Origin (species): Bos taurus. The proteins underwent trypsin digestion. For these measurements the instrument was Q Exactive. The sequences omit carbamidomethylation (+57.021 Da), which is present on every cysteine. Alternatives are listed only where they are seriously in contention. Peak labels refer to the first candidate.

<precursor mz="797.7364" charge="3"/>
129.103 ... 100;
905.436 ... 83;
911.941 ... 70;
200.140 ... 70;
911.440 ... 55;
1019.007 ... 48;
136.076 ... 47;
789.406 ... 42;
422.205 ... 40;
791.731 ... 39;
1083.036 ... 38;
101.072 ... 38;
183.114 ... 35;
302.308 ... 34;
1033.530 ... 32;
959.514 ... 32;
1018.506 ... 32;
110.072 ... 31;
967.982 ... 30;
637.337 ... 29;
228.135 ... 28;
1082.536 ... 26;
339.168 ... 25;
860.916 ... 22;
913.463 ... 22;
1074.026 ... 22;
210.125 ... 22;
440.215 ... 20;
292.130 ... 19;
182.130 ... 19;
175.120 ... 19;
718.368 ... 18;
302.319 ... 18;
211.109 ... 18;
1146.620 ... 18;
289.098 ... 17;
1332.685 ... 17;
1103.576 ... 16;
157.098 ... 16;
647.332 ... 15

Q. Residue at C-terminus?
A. R = arginine.

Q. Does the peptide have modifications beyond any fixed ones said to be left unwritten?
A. No, none.

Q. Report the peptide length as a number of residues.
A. 21 residues in total.

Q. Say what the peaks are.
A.
y1 +R	175.12
y8	905.44
y9 +K	1033.53
y10 +L	1146.62
y12 +DA	1332.69
y15^2+ +CEV	860.92
y16^2+ +T	911.44
y17^2+ +L	967.98
y18^2+ +T	1018.51
y19^2+ +Q	1082.54
b2 +QV	228.14
y19-NH3^2+	1074.03
b2-H2O	210.13
b2-NH3	211.11
b3-NH3	339.17
b4-NH3	440.22
a1	101.07
a2	200.14
prec-H2O^3+	791.73
y16^2+ isotope	911.94
y18^2+ isotope	1019.01
y19^2+ isotope	1083.04

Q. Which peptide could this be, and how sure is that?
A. QVQTLTCEVDALKGTNESLER
Probability: 99%
Close rivals: none

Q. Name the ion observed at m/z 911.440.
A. You are looking at y16^2+ at m/z 911.440, which corresponds to the last 16 residues (TCEVDALKGTNESLER), charge 2+.

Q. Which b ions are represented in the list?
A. b2.